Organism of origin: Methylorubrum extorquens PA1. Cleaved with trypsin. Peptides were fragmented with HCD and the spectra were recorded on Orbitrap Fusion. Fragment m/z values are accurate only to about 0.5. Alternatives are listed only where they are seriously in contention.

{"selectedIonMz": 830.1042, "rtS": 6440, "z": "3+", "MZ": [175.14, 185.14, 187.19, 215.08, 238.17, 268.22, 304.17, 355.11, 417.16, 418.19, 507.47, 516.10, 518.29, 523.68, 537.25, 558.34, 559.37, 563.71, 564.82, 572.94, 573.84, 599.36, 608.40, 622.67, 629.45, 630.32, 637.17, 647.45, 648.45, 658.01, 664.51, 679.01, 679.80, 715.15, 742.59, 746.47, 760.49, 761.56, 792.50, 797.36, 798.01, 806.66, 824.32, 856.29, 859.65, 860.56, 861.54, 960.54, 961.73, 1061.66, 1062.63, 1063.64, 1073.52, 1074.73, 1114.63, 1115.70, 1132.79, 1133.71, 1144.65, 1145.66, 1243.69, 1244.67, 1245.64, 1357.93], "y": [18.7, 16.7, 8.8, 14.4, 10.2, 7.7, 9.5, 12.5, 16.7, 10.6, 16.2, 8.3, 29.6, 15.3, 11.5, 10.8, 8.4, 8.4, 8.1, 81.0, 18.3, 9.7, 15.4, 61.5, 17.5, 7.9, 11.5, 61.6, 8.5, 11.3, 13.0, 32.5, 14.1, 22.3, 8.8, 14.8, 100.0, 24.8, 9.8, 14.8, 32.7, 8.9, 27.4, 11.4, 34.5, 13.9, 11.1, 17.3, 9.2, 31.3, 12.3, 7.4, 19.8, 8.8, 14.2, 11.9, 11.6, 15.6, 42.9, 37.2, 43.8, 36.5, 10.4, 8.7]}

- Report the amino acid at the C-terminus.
  R = arginine.

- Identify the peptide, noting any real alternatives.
  * DVLFRDDPDAVLATTVLETIER, confident, 99%

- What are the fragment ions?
  175.14: y1, 304.17: y2, 518.29: y4, 647.45: y5, 760.49: y6, 859.65: y7, 960.54: y8, 1061.66: y9, 1132.79: y10, 215.08: b2, 746.47: b6, 1073.52: b9, 537.25: b9++, 1144.65: b10, 572.94: b10++, 1243.69: b11, 622.67: b11++, 679.01: b12++, 629.45: y5-H2O, 1114.63: y10-H2O, 806.66: b15-H2O++, 187.19: a2, 824.32: parent-H2O+++, 648.45: y5 13C, 761.56: y6 13C, 860.56: y7 13C, 961.73: y8 13C, 1062.63: y9 13C, 1145.66: b10 13C, 1244.67: b11 13C

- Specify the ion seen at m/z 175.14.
  The ion at m/z 175.14 is y1, corresponding to the last residue (R), charge 1+.

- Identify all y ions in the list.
  y1, y2, y4, y5, y6, y7, y8, y9 and y10.

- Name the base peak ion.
  The peak at m/z 760.49 belongs to y6, i.e. the last 6 residues (LETIER), charge 1+.

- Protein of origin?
  Uncharacterized protein (BK022_04880, A0A1S1P8M5), residues 70 to 91.